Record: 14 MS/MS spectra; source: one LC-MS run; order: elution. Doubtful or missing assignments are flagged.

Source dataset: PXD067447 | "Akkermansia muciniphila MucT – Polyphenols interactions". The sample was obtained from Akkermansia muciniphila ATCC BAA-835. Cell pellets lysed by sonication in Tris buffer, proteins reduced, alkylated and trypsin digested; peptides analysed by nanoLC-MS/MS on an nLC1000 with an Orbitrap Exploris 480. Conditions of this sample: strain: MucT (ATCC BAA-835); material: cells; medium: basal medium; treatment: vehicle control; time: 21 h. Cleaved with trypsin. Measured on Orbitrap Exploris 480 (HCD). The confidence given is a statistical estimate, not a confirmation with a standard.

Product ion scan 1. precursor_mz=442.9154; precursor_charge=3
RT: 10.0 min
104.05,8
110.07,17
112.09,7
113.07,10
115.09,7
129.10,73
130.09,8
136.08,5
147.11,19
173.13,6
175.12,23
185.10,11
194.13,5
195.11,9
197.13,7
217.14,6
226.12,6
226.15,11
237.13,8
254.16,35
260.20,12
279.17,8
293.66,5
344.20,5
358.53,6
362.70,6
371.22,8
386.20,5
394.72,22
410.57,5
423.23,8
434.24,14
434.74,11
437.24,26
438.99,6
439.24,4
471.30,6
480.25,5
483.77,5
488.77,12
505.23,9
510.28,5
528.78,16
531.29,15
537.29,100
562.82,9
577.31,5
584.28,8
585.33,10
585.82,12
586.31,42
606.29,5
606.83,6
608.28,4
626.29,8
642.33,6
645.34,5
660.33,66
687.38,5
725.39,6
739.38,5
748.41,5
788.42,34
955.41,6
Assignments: 537.29 y_8(2+) | 586.31 y_4 | 254.16 b_2 | 437.24 precursor-17(3+) | 175.12 y_1 | 110.07 imm(H) | 528.78 y_8-17(2+) | 488.77 y_7(2+) | 585.33 b_5 | 371.22 b_6(2+) | 237.13 b_2-17 | 112.09 imm(R-17) | 358.53 y_8(3+) | 606.83 y_9-17(2+) | 362.70 b_6-17(2+) | 725.39 y_5-17 | 483.77 b_8(2+) | 480.25 y_7-17(2+) | 410.57 y_9(3+) | 293.66 y_4(2+)
Peptide call: PRPPHRPQWR
Conf.: secure, 99%
Modifications: none
From protein: Uncharacterized protein (Amuc_1057, B2UQZ8)
Protein positions: 80-89

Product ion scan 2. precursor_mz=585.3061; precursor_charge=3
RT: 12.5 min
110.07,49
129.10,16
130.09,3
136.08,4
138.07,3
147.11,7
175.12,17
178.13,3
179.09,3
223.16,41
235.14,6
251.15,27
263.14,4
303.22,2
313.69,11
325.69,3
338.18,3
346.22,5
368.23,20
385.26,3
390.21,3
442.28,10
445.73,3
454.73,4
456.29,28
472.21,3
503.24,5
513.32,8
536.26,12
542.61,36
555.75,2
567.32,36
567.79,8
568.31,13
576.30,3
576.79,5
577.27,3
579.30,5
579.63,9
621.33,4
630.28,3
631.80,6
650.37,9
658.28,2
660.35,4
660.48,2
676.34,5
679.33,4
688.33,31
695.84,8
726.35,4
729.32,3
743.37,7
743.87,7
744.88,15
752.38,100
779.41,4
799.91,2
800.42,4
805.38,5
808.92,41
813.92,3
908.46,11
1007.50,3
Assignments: 752.38 y_11(2+) | 110.07 imm(H) | 808.92 y_12(2+) | 223.16 a_2 | 251.15 b_2 | 129.10 y_1-18 | 579.63 precursor-17(3+) | 695.84 y_10(2+) | 147.11 y_1 | 743.87 y_11-17(2+) | 743.37 y_11-18(2+) | 346.22 b_3-18 | 579.30 precursor-18(3+) | 621.33 b_5 | 800.42 y_12-17(2+) | 726.35 b_11(2+) | 130.09 y_1-17 | 799.91 y_12-18(2+) | 303.22 y_2
Peptide call: HILQEC[+71.0371]REELERK
Conf.: favoured, 70%

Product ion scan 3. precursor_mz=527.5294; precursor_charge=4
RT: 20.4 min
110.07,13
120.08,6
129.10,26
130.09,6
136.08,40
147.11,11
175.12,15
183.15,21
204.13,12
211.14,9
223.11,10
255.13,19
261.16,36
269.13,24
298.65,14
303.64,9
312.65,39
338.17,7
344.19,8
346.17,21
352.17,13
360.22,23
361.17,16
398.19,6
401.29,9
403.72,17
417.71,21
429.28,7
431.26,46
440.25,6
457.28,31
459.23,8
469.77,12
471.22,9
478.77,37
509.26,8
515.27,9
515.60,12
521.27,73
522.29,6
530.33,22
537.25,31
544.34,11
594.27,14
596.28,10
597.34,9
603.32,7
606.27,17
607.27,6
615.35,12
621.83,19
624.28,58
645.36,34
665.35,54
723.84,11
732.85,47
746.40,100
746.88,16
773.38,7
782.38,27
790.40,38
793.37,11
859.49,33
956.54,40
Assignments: 665.35 y_13(2+) | 732.85 b_13(2+) | 431.26 y_5 | 136.08 imm(Y) | 790.40 y_15(2+) | 261.16 y_3 | 457.28 b_4 | 782.38 b_14(2+) | 129.10 y_1-18 | 360.22 y_4 | 621.83 y_12(2+) | 746.88 y_14(2+) | 615.35 b_6 | 204.13 y_2 | 544.34 y_6 | 723.84 b_13-18(2+) | 147.11 y_1 | 597.34 b_6-18 | 344.19 b_3 | 429.28 a_4 | 773.38 b_14-18(2+) | 440.25 b_4-17 | 130.09 y_1-17
Peptide call: KTNIASYSC[+71.0371]RPGDVIAVGGK
Conf.: favoured, 70%

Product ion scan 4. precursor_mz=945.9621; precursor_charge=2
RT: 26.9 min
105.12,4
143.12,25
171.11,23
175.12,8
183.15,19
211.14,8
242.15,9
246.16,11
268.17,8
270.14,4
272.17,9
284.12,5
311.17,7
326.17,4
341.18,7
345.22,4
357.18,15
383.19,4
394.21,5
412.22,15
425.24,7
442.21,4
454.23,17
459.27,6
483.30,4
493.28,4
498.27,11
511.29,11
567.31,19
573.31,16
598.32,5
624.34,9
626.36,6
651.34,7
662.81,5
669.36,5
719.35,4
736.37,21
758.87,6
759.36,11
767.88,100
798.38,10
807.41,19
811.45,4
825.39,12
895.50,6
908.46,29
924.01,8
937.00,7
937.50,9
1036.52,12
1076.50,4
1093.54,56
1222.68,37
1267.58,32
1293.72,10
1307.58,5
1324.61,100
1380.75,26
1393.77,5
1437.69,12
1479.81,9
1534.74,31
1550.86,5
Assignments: 767.88 y_14(2+) | 1324.61 y_12 | 1093.54 y_10 | 1267.58 y_11 | 1534.74 y_14 | 908.46 y_8 | 143.12 a_2 | 171.11 b_2 | 736.37 y_6 | 807.41 y_7 | 567.31 b_6 | 183.15 PI-28 internal | 454.23 b_5 | 573.31 y_5 | 357.18 b_4 | 1036.52 y_9 | 825.39 y_15(2+) | 1437.69 y_13 | 759.36 y_14-17(2+) | 246.16 y_2 | 798.38 b_8 | 242.15 b_3 | 624.34 b_7 | 175.12 y_1 | 268.17 PIG internal | 211.14 PI internal | 459.27 y_4 | 758.87 y_14-18(2+) | 284.12 ADP internal | 662.81 y_12(2+) | 1307.58 y_12-17 | 345.22 y_3 | 1076.50 y_10-17 | 719.35 y_13(2+) | 442.21 PIGC[+71.0371] internal | 383.19 DPIG internal | 326.17 DPI internal
Peptide call: GIADPIGC[+71.0371]GQTAYNNVAR
Conf.: probable, 90%
Modifications: propionamide on C8
From protein: protein-tyrosine-phosphatase (Amuc_1697, B2UM71)
Protein positions: 117-134

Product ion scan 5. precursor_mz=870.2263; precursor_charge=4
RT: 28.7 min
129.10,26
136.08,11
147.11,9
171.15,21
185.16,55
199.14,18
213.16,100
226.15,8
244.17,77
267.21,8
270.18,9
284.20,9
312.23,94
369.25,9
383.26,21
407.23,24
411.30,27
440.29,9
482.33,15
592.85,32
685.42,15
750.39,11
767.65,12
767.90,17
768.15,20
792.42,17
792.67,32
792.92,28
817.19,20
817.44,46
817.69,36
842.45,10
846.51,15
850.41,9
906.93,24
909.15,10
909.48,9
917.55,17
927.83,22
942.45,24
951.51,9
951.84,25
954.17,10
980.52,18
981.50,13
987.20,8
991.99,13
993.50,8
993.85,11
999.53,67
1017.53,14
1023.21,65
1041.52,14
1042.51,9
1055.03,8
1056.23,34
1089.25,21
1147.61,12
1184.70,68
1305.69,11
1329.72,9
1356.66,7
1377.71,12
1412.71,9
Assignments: 213.16 b_2 | 312.23 b_3 | 244.17 y_2 | 1184.70 y_12 | 999.53 y_30(3+) | 1023.21 y_31(3+) | 185.16 a_2 | 817.44 y_33(4+) isotope | 817.69 y_33(4+) 2nd isotope | 1056.23 y_32(3+) | 592.85 y_12(2+) | 792.67 y_32(4+) isotope | 792.92 y_32(4+) 2nd isotope | 411.30 b_4 | 129.10 y_1-18 | 951.84 y_28(3+) isotope | 407.23 y_3 | 927.83 y_27(3+) | 1089.25 y_33(3+) | 171.15 VV-28 internal | 817.19 y_33(4+) | 199.14 VV internal | 980.52 y_29(3+) | 917.55 y_9 | 792.42 y_32(4+) | 685.42 y_14(2+) | 846.51 y_8 | 482.33 b_5 | 1147.61 b_23(2+) | 136.08 imm(Y) | 270.18 VVA internal | 369.25 VVVA internal | 909.48 b_11-17 | 951.51 y_28(3+) | 147.11 y_1 | 226.15 y_2-18 | 1055.03 b_21(2+)
Peptide call: LVVVAGSAGN[+0.9840]GKEERPTPMVDGKPGLAGGIVIYPK
Conf.: uncertain, 40%

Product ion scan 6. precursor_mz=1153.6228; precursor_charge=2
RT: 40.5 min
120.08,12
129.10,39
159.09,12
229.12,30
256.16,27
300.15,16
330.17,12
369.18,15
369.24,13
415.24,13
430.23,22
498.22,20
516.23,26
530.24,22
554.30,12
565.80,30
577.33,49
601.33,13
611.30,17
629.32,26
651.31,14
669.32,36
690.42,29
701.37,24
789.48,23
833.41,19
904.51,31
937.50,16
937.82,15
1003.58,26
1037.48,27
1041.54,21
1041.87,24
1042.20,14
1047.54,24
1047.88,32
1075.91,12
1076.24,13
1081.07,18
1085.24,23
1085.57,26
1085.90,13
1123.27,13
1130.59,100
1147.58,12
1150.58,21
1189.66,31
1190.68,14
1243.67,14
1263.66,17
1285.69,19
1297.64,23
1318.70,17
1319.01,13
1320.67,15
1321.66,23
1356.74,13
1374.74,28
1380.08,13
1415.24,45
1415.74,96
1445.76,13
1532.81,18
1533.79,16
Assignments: 1037.48 y_10 | 701.37 y_14-18(2+) | 1263.66 y_12 | 1320.67 y_13 | 415.24 b_4
Peptide call: MIVALGGTAAVGLLGEQGSVSSMR as its M+2 isotope
Conf.: uncertain, 50%
Alternatives: MIVALGGTAAVGLLGIQGSVSSM[+15.9949]R as its M+2 isotope (outside chance, 5%)

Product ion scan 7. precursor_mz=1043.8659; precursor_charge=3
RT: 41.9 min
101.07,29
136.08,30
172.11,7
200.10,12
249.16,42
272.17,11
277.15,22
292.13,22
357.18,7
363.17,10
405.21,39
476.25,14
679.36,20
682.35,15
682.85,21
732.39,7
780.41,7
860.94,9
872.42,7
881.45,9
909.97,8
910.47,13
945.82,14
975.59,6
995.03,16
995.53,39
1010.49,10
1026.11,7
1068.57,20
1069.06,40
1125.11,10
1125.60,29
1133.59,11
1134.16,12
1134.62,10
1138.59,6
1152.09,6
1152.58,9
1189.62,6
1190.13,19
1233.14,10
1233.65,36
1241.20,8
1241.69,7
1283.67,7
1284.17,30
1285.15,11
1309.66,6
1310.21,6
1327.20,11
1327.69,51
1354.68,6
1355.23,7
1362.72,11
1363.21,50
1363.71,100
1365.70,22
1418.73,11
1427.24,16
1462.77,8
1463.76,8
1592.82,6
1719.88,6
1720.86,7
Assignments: 1363.71 y_11 | 1327.69 y_23(2+) | 1363.21 y_24(2+) | 249.16 a_2 | 1069.06 y_18(2+) | 995.53 y_17(2+) | 405.21 b_3 | 1233.65 y_21(2+) | 136.08 imm(Y) | 1284.17 y_22(2+) | 101.07 imm(Q) | 1125.60 y_19(2+) | 277.15 b_2 | 292.13 YQ internal | 682.85 y_11(2+) isotope | 679.36 y_5 | 1190.13 y_20(2+) | 1427.24 y_25(2+) | 682.35 y_11(2+) | 476.25 b_4 | 910.47 y_15(2+) | 200.10 QA internal | 1418.73 y_25-17(2+) | 272.17 y_2 | 1010.49 y_8 | 363.17 YQA internal | 881.45 y_7 | 860.94 y_14(2+) | 1463.76 y_12 isotope | 1462.77 y_12 | 1720.86 y_14 | 172.11 QA-28 internal | 780.41 y_6 | 1138.59 y_9 | 1354.68 y_24-17(2+)
Peptide call: IYQASTSELFGLVQ[+0.9840]EVPQKETTPFYPR
Conf.: uncertain, 55%
Alternatives: IYQASTSELFGLVQEVPQ[+0.9840]KETTPFYPR (outside chance, 5%)

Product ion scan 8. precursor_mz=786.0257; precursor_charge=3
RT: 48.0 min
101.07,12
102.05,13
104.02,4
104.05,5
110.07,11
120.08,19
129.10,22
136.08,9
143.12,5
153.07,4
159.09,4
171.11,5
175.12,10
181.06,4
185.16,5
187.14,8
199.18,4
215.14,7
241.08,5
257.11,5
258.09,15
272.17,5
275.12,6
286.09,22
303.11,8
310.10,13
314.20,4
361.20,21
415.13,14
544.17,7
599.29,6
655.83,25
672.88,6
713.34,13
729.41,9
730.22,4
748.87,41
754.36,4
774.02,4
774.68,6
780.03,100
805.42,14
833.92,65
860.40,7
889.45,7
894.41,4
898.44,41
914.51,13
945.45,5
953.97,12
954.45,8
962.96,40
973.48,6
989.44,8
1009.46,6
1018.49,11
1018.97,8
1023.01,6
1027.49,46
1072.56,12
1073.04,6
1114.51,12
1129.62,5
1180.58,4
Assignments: 780.03 precursor-18(3+) | 833.92 y_14(2+) | 1027.49 y_17(2+) | 748.87 y_12(2+) | 898.44 y_15(2+) | 962.96 y_16(2+) | 655.83 y_10(2+) | 286.09 b_2-17 | 361.20 y_2 | 120.08 imm(F) | 415.13 b_3-17 | 805.42 y_13(2+) | 102.05 imm(E) | 713.34 y_11(2+) | 1114.51 y_18(2+) | 101.07 a_1 | 953.97 y_16-18(2+) | 1018.49 y_17-18(2+) | 175.12 y_1 | 989.44 b_17-18(2+) | 954.45 y_16-17(2+) | 303.11 b_2 | 1018.97 y_17-17(2+) | 544.17 b_4-17 | 275.12 a_2 | 599.29 y_9(2+) | 143.12 GI-28 internal | 171.11 GI internal | 894.41 y_7 | 159.09 imm(W)
Peptide call: QC[+71.0371]EEEGIADIFREAGFEWR
Conf.: probable, 90%
Modifications: propionamide on C2
From protein: 3-isopropylmalate dehydratase large subunit (leuC, B2UPW8)
Protein positions: 385-403

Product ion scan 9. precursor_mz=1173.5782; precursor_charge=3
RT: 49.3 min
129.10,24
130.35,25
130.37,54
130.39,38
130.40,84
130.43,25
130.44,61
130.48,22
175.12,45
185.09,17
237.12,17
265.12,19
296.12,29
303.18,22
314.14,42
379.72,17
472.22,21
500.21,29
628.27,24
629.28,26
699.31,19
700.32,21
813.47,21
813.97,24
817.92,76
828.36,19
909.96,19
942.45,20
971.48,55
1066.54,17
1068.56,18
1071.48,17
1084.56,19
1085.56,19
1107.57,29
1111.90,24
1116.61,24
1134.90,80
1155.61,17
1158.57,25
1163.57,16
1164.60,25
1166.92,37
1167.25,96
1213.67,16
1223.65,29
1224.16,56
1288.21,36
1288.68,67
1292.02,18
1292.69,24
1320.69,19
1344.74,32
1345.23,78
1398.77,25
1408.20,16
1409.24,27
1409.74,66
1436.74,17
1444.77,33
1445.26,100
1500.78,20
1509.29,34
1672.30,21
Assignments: 1134.90 y_33(3+) | 817.92 y_15(2+) | 175.12 y_1 | 1672.30 b_33(2+) | 942.45 b_19(2+) | 379.72 y_7(2+)
Peptide call: DFSTGRAESAISAAVFASDAYISQGQEALARGDR as its M+1 isotope
Conf.: uncertain, 60%

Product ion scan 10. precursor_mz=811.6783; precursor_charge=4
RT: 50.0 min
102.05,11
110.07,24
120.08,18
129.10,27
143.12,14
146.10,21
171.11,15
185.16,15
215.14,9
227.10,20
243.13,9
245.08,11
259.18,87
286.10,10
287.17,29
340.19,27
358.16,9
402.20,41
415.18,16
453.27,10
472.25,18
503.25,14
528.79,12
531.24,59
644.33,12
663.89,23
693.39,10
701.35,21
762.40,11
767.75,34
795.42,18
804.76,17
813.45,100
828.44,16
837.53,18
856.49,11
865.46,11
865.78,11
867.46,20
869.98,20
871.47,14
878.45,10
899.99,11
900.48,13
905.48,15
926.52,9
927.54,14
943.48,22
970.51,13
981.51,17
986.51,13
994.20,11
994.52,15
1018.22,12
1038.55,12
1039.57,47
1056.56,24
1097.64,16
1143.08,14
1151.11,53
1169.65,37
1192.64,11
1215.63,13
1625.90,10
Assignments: 259.18 a_2 | 531.24 b_4 | 1151.11 y_21(2+) | 402.20 b_3 | 767.75 y_21(3+) | 287.17 b_2 | 129.10 y_1-18 | 340.19 IEP internal | 110.07 imm(H) | 943.48 b_8 | 701.35 b_6 | 867.46 y_24(3+) | 120.08 imm(F) | 981.51 y_18(2+) | 415.18 DELG internal | 1097.64 y_11 | 503.25 a_4 | 927.54 y_9 | 1215.63 y_22(2+) | 986.51 y_27(3+) | 644.33 b_5 | 899.99 y_17(2+) | 102.05 imm(E) | 856.49 y_8 | 358.16 DEL internal
Peptide call: [+26.0157]-LFDELGIEPEIYHLNEAHGLAAAFHVLAK
Conf.: outside chance, 35%

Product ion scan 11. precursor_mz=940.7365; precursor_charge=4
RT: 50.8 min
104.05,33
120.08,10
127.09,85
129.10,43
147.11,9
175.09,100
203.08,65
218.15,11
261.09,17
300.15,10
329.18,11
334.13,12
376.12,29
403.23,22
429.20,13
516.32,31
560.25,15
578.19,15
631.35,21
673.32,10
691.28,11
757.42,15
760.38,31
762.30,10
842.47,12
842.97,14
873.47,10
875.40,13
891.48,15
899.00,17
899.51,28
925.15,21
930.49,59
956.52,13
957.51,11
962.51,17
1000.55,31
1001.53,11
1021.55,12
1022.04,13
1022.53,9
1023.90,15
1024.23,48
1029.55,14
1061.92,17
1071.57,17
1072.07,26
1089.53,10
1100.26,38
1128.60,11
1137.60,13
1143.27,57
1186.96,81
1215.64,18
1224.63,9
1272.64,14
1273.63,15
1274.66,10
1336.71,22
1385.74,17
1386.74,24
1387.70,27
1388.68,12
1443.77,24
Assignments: 175.09 a_2 | 203.08 b_2 | 930.49 y_9 | 1024.23 y_29(3+) isotope | 129.10 y_1-18 | 104.05 imm(M) | 516.32 y_5 | 760.38 y_7 | 376.12 MED internal | 1072.07 y_20(2+) isotope | 1386.74 y_26(2+) | 403.23 y_4 | 631.35 y_6 | 261.09 ME internal | 899.00 y_17(2+) | 962.51 y_27(3+) | 1071.57 y_20(2+) | 1385.74 y_13 | 757.42 y_14(2+) | 578.19 b_5 | 1023.90 y_29(3+) | 1273.63 y_12 isotope | 1029.55 y_10 | 1272.64 y_12 | 842.97 y_16(2+) isotope | 875.40 b_8 | 956.52 y_18(2+) | 429.20 EDIA internal | 334.13 b_3 | 842.47 y_16(2+) | 691.28 b_6 | 218.15 y_2 | 329.18 y_3-17 | 873.47 y_8 | 1089.53 b_10 | 300.15 DIA internal | 147.11 y_1
Peptide call: AMMEDIAILTGGKC[+71.0371]ITEDLGIKLENVGIEDLGQAK
Conf.: favoured, 65%

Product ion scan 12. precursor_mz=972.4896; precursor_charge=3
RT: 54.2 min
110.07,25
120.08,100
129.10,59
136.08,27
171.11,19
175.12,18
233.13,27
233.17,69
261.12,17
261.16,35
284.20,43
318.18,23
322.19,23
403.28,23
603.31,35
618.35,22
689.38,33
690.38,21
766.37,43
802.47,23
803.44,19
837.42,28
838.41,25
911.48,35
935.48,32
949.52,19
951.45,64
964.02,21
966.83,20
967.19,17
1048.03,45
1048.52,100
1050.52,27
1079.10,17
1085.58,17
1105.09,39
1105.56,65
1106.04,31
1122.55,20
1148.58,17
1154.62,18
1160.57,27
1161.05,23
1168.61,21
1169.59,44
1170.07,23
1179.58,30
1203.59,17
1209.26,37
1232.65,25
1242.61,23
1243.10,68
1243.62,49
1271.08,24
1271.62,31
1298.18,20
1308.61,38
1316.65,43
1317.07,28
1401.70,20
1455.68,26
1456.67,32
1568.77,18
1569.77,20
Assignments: 120.08 imm(F) | 1243.10 y_21(2+) | 951.45 y_8 | 1048.03 y_18(2+) | 284.20 b_3 | 1316.65 y_22(2+) | 766.37 y_6 | 1308.61 y_11 | 603.31 y_5 | 1179.58 y_10 | 837.42 y_7 | 136.08 imm(Y) | 1160.57 y_20-18(2+) | 1050.52 y_9 | 1455.68 y_12 | 318.18 GLF internal | 1161.05 y_20-17(2+) | 1401.70 y_24(2+) | 966.83 precursor-17(3+) | 1569.77 y_13 isotope | 171.11 b_2 | 1568.77 y_13 | 175.12 y_1 | 1148.58 b_20-17(2+)
Peptide call: IGLFFQN[+0.9840]PEATKLFEEVNAYGEELR
Conf.: uncertain, 50%
Alternatives: IGLFFQ[+0.9840]NPEATKLFEEVNAYGEELR (outside chance, 30%); IGLFFQNPEATKLFEEVNAYGEELR as its M+1 isotope (outside chance, 5%)
From protein: YlbF family regulator (Amuc_1588, B2ULM1)
Protein positions: 34-58

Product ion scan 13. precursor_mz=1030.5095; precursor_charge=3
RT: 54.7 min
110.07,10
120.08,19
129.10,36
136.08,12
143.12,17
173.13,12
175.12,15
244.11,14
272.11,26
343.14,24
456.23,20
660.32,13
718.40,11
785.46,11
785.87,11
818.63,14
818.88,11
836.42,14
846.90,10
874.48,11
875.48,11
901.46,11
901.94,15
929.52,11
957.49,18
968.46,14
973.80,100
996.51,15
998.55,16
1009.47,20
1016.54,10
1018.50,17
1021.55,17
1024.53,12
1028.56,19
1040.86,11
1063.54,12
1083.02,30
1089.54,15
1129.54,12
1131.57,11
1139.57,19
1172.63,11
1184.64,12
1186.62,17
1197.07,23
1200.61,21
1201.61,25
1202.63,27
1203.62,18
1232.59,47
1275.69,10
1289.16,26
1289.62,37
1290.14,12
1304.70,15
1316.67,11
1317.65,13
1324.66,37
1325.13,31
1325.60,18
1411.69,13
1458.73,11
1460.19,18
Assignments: 973.80 y_28(3+) | 1232.59 y_24(2+) | 1324.66 y_26(2+) | 1083.02 y_21(2+) | 1202.63 y_11 | 1289.16 y_25(2+) | 343.14 PC[+71.0371]A internal | 1197.07 y_23(2+) | 1009.47 y_20(2+) | 456.23 IPC[+71.0371]A internal | 1139.57 y_22(2+) | 120.08 imm(F) | 1460.19 y_28(2+) | 143.12 a_2 | 1018.50 y_9 | 901.94 y_18(2+) | 1089.54 y_10 | 175.12 y_1 | 836.42 y_16-17(2+) | 1317.65 y_12 | 1411.69 y_27(2+) | 660.32 y_6
Peptide call: GIPC[+71.0371]AIADIFSQGGEGGKDLAQMVVEAADR
Conf.: probable, 85%
Modifications: propionamide on C4
From protein: Formate--tetrahydrofolate ligase (fhs, B2UN63)
Protein positions: 402-431

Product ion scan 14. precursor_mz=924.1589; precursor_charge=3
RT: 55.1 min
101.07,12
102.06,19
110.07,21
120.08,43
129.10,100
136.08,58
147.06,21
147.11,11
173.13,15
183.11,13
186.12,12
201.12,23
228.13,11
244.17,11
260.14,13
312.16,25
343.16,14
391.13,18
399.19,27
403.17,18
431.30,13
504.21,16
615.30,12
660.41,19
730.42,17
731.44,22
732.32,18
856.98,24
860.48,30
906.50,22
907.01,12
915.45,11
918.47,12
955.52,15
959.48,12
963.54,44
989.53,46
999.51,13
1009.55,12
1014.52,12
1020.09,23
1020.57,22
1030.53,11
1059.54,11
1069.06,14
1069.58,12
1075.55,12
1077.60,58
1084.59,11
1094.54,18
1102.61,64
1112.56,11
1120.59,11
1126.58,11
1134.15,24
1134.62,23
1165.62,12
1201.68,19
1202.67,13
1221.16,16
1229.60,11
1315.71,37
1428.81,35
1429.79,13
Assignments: 129.10 y_1-18 | 1102.61 y_11 | 1077.60 y_21(2+) | 989.53 y_10 | 963.54 y_19(2+) | 1315.71 y_13 | 1428.81 y_14 | 860.48 y_9 | 312.16 b_3-18 | 856.98 y_17(2+) | 1134.15 y_22(2+) | 201.12 b_2 | 1020.09 y_20(2+) | 731.44 y_8 | 660.41 y_7 | 1201.68 y_12 | 102.06 imm(E) | 403.17 C[+71.0371]ID internal | 391.13 SEC[+71.0371] internal | 732.32 b_6 | 1221.16 y_23(2+) | 504.21 b_4 | 173.13 a_2 | 343.16 DIN internal | 183.11 b_2-18 | 431.30 y_4 | 228.13 IN internal | 1229.60 b_11 | 1084.59 y_11-18 | 147.11 y_1
Peptide call: ISEC[+71.0371]IDINVNGLLNVLEEASAAGVKK
Conf.: probable, 90%
Modifications: propionamide on C4
From protein: NAD-dependent epimerase/dehydratase (Amuc_0029, B2UL87)
Protein positions: 85-110